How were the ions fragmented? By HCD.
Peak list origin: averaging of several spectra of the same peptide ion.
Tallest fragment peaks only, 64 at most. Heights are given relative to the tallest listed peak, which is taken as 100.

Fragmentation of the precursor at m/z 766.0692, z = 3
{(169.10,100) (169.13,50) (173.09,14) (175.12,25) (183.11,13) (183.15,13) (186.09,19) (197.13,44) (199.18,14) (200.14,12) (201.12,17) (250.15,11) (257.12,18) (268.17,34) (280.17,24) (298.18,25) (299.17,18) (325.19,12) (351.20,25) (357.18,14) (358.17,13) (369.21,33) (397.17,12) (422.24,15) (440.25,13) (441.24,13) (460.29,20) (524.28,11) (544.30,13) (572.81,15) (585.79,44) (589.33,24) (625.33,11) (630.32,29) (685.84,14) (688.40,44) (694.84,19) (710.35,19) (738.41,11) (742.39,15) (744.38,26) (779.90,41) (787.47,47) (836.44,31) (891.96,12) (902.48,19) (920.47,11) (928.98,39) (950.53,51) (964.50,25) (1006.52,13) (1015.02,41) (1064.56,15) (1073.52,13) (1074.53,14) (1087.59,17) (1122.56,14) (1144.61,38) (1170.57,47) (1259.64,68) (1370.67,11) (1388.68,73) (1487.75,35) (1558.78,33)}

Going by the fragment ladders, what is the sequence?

Precursor m/z 766.0692, charge 3+, neutral mass 2295.186 Da.

Start at 19.018 (water plus a proton) and follow the y series from the C-terminus:
y1 175.12: +156.10 = R
y? 460.29: +285.17 = residues left unassigned
y? 589.33: +129.04 = E
y? 688.40: +99.07 = V
y? 787.47: +99.07 = V
y? 950.53: +163.06 = Y
y? 1087.59: +137.06 = H
y? 1144.61: +57.02 = G
y? 1259.64: +115.03 = possibly D
y? 1388.68: +129.04 = E
y? 1487.75: +99.07 = V
y? 1558.78: +71.03 = A
Last y ion to MH+: 737.41 = residues left unassigned

b series, read from the N-terminus, starting from a proton (1.007):
b2 169.10: +168.09 = maybe A + P; order not shown
b3 268.17: +99.07 = V
b4 369.21: +101.04 = T
b5 440.25: +71.04 = A
b7 625.33: +185.08 = maybe A + N, or G + Q; order not shown
b8 738.41: +113.08 = L/I

So far the sequence reads [gap 168.09]VTA[gap 185.08]LAVE[gap 115.03]GHYVVE[gap 285.17]R, with masses in place of the unread parts. L = Leu or Ile.

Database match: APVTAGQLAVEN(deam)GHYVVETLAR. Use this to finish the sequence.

AP accounts for the 168.09 gap (calc. 168.090).
GQ accounts for the 185.08 gap (calc. 185.080).
N(deam) accounts for the 115.03 gap (calc. 115.027).
TLA accounts for the 285.17 gap (calc. 285.169).
Its calculated mass is 2295.186 Da, and the precursor gives 2295.186.

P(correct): 99%
Identified fragments: 169.10 b2+ | 169.13 internal PV-CO | 173.09 internal TA | 175.12 y1+ | 183.11 internal VT-H2O | 186.09 internal GQ | 197.13 internal PV | 201.12 internal VT | 250.15 b3-H2O+ | 257.12 internal AGQ | 268.17 b3+ | 280.17 internal PVT-H2O | 298.18 internal PVT | 299.17 internal GQL | 351.20 b4-H2O+ | 358.17 internal TAGQ | 369.21 b4+ | 422.24 b5-H2O+ | 440.25 b5+ | 460.29 y4+ | 544.30 y9++ | 572.81 y10++ | 589.33 y5+ | 625.33 b7+ | 630.32 y11++ | 685.84 y12-H2O++ | 688.40 y6+ | 694.84 y12++ | 738.41 b8+ | 742.39 y21+++ | 744.38 y13++ | 779.90 y14++ | 787.47 y7+ | 836.44 y15++ | 891.96 y16-NH3++ | 920.47 y17-NH3++ | 928.98 y17++ | 950.53 y8+ | 964.50 y18++ | 1006.52 y19-NH3++ | 1015.02 y19++ | 1064.56 y20++ | 1087.59 y9+ | 1144.61 y10+ | 1259.64 y11+ | 1370.67 y12-H2O+ | 1388.68 y12+ | 1487.75 y13+ | 1558.78 y14+